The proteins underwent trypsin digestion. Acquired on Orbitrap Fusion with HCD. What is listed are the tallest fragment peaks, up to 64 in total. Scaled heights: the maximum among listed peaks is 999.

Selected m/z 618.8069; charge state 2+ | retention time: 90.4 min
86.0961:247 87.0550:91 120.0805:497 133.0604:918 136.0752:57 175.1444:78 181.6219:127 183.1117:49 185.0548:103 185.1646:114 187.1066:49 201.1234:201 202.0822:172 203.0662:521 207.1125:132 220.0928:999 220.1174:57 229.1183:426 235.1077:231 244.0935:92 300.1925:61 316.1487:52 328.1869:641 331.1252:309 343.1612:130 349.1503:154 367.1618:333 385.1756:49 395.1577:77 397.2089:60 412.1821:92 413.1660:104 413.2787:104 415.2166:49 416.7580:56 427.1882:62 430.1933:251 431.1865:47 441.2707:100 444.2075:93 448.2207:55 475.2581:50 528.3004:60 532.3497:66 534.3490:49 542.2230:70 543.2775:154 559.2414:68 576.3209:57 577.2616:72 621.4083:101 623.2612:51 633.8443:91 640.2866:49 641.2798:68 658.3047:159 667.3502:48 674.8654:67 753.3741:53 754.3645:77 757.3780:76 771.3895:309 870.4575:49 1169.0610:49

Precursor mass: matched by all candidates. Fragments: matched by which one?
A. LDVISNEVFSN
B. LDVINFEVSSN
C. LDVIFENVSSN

Answer: A
b and y ions with a match: 9 for A, 5 for B and 5 for C.

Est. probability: 0.99
Assignments: 86.0961 Imm-L/I, 87.0550 Imm-N, 120.0805 Imm-F, 133.0604 y1, 201.1234 a2, 202.0822 y2-H2O, 203.0662 y2-NH3, 207.1125 int(FS-CO), 220.0928 y2, 229.1183 b2, 235.1077 int(FS), 244.0935 int(NE), 300.1925 a3, 328.1869 b3, 331.1252 int(SNE), 343.1612 int(NEV), 349.1503 y3-H2O, 367.1618 y3, 413.2787 a4, 415.2166 int(DVIS), 430.1933 int(SNEV), 441.2707 b4, 444.2075 int(ISNE), 448.2207 y4-H2O, 528.3004 b5, 577.2616 y5-H2O, 753.3741 b7-H2O, 754.3645 b7-NH3, 771.3895 b7, 870.4575 b8